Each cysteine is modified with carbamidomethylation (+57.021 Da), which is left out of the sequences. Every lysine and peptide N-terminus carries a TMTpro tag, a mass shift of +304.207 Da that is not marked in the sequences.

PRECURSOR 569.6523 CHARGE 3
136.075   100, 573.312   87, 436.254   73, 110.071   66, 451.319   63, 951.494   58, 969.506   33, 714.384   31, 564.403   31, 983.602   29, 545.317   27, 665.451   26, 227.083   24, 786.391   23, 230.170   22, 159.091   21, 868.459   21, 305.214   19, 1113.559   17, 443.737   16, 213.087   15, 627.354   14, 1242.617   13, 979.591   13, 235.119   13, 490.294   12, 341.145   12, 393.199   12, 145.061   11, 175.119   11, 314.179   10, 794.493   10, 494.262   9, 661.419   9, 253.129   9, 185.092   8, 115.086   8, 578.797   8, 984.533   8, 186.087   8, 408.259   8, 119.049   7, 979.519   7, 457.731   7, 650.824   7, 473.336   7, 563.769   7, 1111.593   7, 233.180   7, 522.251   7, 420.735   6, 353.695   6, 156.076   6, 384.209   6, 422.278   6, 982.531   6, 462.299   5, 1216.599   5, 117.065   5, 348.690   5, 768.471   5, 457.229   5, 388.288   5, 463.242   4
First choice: MHPDQETLK
Posterior probability: 99%
Mods: only the fixed ones | Monoisotopic mass: 1705.9318 Da | Precursor error: +1.9 ppm | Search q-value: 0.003 | Neutral mass: 1705.935 Da | Stretches of unproven order: P3-D4
Ion assignments:
b2+	573.312
b1+	436.254
imm. H	110.071
y1+	451.319
y2+	564.403
a2+	545.317
y3+	665.451
cleaved tag	305.214
int(PDQ)	341.145
b4++	393.199
y4+	794.493
a1+	408.259
b5++	457.229

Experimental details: Digestion was done with trypsin. The mass spectrometer used for acquisition was Orbitrap Exploris 480. Processing: isotope clusters collapsed and converted to charge 1; other peaks left as measured.